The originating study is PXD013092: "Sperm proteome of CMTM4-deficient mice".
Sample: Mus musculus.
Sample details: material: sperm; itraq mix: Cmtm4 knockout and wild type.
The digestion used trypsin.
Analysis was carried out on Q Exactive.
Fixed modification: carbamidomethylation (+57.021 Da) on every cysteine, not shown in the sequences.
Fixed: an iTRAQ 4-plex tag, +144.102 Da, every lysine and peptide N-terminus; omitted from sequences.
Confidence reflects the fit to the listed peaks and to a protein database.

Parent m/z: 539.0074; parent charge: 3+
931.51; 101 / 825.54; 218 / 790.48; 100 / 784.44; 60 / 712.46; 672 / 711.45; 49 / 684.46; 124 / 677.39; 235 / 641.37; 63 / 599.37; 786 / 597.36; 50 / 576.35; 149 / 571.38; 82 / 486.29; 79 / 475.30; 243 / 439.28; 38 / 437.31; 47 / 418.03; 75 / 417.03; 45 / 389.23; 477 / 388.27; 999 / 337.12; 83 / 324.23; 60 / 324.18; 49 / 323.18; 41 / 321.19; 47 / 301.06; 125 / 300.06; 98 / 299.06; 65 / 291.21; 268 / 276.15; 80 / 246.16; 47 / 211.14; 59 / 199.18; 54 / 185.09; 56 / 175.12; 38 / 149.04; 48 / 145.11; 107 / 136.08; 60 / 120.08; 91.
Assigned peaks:
- 291.21: y1
- 388.27: y2
- 475.30: y3
- 576.35: y4
- 677.39: y5
- 790.48: y6
- 276.15: b1
- 389.23: b2
- 486.29: b3
- 599.37: b4
- 712.46: b5
- 825.54: b6
- 571.38: a4
- 684.46: a5
- 185.09: SP internal
- 211.14: IP internal
- 324.23: IPL internal
- 437.31: IPLI internal
Ranking: {"MIPLILLTTSPK": "99%"}
Mods: only the fixed ones | Molecular formula: C70[13C]6H135N15[15N]2O18S | Monoisotopic mass: 1614.0034 Da | Intensity explained: 77% | Bonds covered: 11 of 11 | Termini: one end was not made by the enzyme | Order not fixed by the main ion series: none